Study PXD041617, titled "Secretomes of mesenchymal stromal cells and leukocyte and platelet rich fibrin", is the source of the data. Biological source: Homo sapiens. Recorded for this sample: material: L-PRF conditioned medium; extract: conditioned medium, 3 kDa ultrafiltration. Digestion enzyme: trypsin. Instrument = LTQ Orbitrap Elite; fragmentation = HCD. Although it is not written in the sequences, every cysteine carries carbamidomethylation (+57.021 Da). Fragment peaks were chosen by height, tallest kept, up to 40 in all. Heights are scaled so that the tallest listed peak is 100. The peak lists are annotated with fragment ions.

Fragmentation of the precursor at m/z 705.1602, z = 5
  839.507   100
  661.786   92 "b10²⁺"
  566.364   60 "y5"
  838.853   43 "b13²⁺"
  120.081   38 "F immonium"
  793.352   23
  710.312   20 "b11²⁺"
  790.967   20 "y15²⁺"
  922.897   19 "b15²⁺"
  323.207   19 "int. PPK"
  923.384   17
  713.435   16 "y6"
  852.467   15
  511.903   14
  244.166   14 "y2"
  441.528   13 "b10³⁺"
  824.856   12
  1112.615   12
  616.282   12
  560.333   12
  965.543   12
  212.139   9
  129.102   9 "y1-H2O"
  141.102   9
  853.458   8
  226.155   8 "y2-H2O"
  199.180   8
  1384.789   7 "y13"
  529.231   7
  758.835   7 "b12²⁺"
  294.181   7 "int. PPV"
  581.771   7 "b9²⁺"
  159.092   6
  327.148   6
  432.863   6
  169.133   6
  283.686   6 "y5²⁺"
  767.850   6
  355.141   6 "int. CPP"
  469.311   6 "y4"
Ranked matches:
1) TVERKCCVECPPCPAPPVAGPSVFLFPPKPK (0.90)
Modified residues: only the fixed ones
Molecular formula: C158H249N41O42S4
Monoisotopic mass: 3520.7492 Da
Share of listed intensity explained: 58%
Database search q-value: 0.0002
Protein match: Immunoglobulin heavy constant gamma 2 (IGHG2, P01859)
Species: Homo sapiens